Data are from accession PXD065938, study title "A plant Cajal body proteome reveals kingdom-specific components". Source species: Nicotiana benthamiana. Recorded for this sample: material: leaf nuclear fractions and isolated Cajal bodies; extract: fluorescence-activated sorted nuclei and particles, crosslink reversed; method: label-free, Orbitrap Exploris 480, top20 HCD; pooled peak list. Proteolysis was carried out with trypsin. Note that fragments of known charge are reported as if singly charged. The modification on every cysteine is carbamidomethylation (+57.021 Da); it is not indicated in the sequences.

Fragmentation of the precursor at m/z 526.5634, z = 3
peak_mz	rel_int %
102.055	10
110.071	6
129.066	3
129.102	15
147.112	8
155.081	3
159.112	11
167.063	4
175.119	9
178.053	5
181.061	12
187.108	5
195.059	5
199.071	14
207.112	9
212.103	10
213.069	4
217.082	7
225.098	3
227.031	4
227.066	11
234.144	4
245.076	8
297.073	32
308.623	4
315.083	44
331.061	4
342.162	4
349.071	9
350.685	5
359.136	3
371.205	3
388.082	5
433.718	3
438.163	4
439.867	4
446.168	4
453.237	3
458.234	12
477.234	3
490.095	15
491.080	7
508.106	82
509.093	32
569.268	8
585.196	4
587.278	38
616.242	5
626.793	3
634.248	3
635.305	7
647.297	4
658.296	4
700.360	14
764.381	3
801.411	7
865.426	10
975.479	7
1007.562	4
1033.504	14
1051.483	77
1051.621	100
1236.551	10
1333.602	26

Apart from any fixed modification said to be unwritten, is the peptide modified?
Yes, oxidation on M5.

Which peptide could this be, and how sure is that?
EDPNM[+15.9949]SSTIESHSK
Chance of being right: 0.99
Other contenders: none

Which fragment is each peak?
102.055 a1, 110.071 Imm-H, 129.102 y1-H2O, 147.112 y1, 217.082 a2, 227.066 b2-H2O, 234.144 y2, 245.076 b2, 350.685 y6++, 359.136 internal-PNM[+15.9949], 371.205 y3, 438.163 b4-H2O, 446.168 internal-PNM[+15.9949]S, 458.234 y4, 569.268 y5-H2O, 585.196 b5-H2O, 587.278 y5, 634.248 internal-PNM[+15.9949]SST, 658.296 y12-H2O++, 700.360 y6, 801.411 y7, 975.479 y9, 1236.551 y11, 1333.602 y12

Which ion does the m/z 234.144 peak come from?
m/z 234.144, ion y2, the last 2 residues (SK), charge 1+.

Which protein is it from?
Uncharacterized protein LOC104210286 isoform X1 (LOC104210286, A0A1U7V6U3, Nicotiana sylvestris), residues 285 to 298.